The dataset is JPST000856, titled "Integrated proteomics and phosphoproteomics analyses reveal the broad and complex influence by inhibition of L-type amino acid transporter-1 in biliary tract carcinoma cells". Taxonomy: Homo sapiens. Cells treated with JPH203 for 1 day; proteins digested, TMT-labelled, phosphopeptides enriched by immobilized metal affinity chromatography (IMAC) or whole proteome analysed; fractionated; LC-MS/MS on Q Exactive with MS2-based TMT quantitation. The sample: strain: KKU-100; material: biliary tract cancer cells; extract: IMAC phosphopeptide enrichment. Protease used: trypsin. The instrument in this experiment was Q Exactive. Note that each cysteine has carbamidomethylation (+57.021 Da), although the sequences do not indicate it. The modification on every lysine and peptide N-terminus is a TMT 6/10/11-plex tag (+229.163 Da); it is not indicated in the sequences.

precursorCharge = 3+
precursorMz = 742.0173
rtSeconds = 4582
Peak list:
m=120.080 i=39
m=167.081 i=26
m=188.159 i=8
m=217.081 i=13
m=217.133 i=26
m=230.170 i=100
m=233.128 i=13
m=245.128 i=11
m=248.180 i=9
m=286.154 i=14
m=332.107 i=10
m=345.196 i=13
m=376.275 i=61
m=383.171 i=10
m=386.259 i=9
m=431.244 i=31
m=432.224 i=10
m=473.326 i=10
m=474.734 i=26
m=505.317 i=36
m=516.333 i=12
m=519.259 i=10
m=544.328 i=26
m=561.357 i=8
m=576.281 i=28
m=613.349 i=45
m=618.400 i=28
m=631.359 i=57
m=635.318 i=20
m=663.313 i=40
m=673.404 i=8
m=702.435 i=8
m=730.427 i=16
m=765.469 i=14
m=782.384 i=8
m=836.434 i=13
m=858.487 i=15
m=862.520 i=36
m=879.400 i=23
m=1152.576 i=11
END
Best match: DSSGSFS[Phospho]PCQPFLEK (0.99)
Modified residues: phosphorylation on S7
Molecular formula: C89[13C]8H149N20[15N]2O33PS
Monoisotopic mass: 2223.0325 Da
Precursor error: -1.1 ppm
Matched intensity: 51%
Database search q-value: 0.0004
Protein: Uncharacterized protein C15orf39 (C15orf39, Q6ZRI6)
Order taken from the database: F6-Q10
Peak identities: 376.275 (y1), 505.317 (y2), 618.400 (y3), 765.469 (y4), 862.520 (y5), 345.196 (b1), 432.224 (b2), 519.259 (b3), 576.281 (b4), 663.313 (b5), 879.400 (b7-H3PO4), 635.318 (a5), 120.080 (immonium F), 230.170 (intact tag)